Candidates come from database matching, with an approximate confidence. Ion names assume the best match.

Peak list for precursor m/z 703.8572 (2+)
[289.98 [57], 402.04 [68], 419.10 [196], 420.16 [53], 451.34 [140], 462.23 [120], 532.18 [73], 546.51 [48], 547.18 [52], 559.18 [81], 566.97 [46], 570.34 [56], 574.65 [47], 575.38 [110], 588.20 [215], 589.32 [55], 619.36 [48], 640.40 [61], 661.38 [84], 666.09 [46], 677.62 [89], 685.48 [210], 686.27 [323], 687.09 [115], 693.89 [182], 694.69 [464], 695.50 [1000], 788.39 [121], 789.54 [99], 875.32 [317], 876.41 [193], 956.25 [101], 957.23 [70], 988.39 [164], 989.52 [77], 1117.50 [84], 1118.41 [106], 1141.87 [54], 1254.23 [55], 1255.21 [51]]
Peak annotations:
289.98 → b_2
402.04 → b_3-NH3
419.10 → b_3
420.16 → b_3 iso1
451.34 → y_4
532.18 → b_4
559.18 → y_10²⁺
570.34 → y_5-H2O
588.20 → y_5
589.32 → y_5 iso1
694.69 → parent-H2O²⁺
788.39 → y_7
875.32 → y_8
876.41 → y_8 iso1
956.25 → b_8
957.23 → b_8 iso1
988.39 → y_9
989.52 → y_9 iso1
1117.50 → y_10
1254.23 → b_11
1255.21 → b_11 iso1
Top candidate: C[+57.0215]EELSSLHGQLK[+6.0201]
Confidence: 99%
Next best: nothing close
Mods: carbamidomethylation on C1 and a heavy SILAC label on K12
Elemental formula: C52[13C]6H97N17O21S
Monoisotopic mass: 1405.6967 Da
Explained intensity: 49%
Backbone bonds with an ion: 7 of 11
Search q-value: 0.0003
Observed mass: 1405.700 Da
Order not shown by the fragments: C1-E2, S6-L7, G9-L11

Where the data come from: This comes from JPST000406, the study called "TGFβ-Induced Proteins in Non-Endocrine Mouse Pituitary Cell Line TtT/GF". Biological source: Mus musculus. Sample details: strain: TtT/GF; material: cultured cells; silac mix: vehicle (light) and TGFβ (heavy); fraction: fraction 8. Digestion was done with trypsin. The peptides were measured on LTQ Orbitrap. Expect fragment mass errors of up to 0.5 m/z.